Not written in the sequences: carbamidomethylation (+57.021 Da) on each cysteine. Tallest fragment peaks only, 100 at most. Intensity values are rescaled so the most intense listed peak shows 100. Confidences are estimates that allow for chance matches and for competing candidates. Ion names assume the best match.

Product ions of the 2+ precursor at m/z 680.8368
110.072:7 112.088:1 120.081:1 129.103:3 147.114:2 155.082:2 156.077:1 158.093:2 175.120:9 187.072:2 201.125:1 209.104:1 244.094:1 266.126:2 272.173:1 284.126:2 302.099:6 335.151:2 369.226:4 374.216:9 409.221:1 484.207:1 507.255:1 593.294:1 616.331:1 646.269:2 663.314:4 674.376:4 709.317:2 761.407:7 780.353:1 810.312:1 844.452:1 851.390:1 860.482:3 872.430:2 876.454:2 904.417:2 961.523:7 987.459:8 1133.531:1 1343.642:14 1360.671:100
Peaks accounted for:
y(1) 175.12
y(3) 374.22
y(7) 844.45
y(9) 1133.53
b(5) 646.27
b(7) 872.43
b(8) 987.46
y(1)-NH3 158.09
p 1360.67
immonium R-NH3 112.09
Sequences that fit:
1. RACEELIDQAR - 0.90
Modified residues: only the fixed ones | Formula: C54H93N19O20S | Mass error: +1.9 ppm | Share of listed intensity explained: 59% | Bond coverage: 6 of 10 | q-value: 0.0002 | Protein's organism: Streptomyces rimosus | Order not shown by the fragments: R1-A2, C3-E4, Q9-A10

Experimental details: The specimen is from Streptomyces rimosus subsp. rimosus. Sample conditions: material: cells. Digest: trypsin. The experiment used Q Exactive HF as its mass spectrometer. The peak lists were processed by MaxQuant, which moves fragments of known charge to their 1+ m/z.